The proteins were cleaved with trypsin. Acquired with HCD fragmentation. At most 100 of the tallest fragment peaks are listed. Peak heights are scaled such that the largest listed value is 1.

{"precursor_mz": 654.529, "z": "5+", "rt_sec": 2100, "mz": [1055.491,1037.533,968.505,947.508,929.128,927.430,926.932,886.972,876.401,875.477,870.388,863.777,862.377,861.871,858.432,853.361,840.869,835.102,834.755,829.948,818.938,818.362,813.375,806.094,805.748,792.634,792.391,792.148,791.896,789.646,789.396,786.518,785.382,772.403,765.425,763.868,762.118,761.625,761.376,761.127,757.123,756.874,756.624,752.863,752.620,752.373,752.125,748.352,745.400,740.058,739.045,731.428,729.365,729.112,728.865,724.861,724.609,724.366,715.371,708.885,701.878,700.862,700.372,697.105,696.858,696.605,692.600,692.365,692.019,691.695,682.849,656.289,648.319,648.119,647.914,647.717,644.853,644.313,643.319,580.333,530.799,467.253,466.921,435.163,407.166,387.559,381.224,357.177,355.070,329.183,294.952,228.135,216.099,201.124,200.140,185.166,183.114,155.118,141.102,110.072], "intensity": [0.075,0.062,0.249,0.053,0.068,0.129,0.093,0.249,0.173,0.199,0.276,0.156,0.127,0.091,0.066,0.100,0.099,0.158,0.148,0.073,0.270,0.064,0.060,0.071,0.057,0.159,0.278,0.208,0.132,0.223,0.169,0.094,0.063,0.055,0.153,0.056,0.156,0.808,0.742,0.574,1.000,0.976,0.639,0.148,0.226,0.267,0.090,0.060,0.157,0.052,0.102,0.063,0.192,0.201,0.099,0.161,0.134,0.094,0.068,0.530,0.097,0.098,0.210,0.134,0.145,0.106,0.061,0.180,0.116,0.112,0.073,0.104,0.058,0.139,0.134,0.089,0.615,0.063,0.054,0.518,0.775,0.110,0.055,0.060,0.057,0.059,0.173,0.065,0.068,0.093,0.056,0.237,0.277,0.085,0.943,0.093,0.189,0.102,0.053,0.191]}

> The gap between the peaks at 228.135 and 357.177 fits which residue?
It works out to 129.042, which fits glutamate (E) (residue mass 129.043).

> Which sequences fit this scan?
NLEEGHSSTVAAHYNELQEVGLEKRSQSR (high, 99%)

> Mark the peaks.
  200.140 a2
  530.799 y9(2+)
  644.853 y11(2+)
  708.885 y12(2+)
  580.333 y10(2+)
  870.388 b16(2+)
  886.972 y15(2+)
  968.505 y16(2+)
  228.135 b2
  700.372 y12-NH3(2+)
  110.072 Imm-H
  381.224 y6(2+)
  863.777 y23(3+)
  765.425 y13(2+)
  834.755 y22(3+)
  927.430 b17(2+) M+1
  862.377 b16-NH3(2+) M+1
  691.695 y17(3+)
  739.045 y19(3+)
  926.932 b17(2+)
  329.183 a3
  861.871 b16-NH3(2+)
  1055.491 b19(2+)
  829.948 y14(2+)
  715.371 y18(3+)
  357.177 b3
  805.748 y21(3+)

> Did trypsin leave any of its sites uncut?
Yes, 2; the enzyme did not cut after K24 and R25.

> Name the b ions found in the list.
b2, b3, b16, b17 and b19.

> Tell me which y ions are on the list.
y6, y9, y10, y11, y12, y13, y14, y15, y16, y17, y18, y19, y21, y22 and y23.

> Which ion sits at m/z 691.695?
Identity of m/z 691.695: y17(3+) - the last 17 residues (HYNELQEVGLEKRSQSR), charge 3+.